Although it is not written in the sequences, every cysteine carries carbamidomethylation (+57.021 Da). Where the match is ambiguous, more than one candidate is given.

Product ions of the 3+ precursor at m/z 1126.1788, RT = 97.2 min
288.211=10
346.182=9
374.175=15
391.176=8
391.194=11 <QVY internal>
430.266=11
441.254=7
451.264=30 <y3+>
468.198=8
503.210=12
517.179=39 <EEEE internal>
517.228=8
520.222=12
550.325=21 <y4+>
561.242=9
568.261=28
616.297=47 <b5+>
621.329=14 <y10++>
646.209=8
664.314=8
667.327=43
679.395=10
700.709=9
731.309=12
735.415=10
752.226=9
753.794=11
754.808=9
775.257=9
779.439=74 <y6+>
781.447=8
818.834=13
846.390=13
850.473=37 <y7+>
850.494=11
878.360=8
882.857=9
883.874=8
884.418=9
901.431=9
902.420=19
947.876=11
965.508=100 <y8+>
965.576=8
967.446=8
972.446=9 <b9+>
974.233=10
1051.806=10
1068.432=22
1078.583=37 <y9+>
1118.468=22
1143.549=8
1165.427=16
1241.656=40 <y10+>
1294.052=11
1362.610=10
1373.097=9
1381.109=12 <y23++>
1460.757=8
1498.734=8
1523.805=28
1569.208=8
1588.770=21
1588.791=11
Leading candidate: EIPFEPMGAM(ox)LEEEEEEEYLDATQVYLR
Probability correct: 0.85
Other candidates: none of these (confidence 0.15)
Modifications: oxidation on M10 | Molecular formula: C148H222N32O54S2 | Precursor mass error: +2.8 ppm | Cleavages seen: 9 of 27 | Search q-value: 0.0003 | Protein: Complement component c3b, tandem duplicate 2 (LOC116065646, A0A8C9XMR8) | Location: 856-883 | Observed mass: 3375.515 Da | Stretches of unproven order: E1-E5, P6-A9, M10-E18, T23-Q24, Y26-R28

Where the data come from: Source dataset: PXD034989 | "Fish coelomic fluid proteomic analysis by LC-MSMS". Digested with trypsin. Acquisition was done on timsTOF Pro.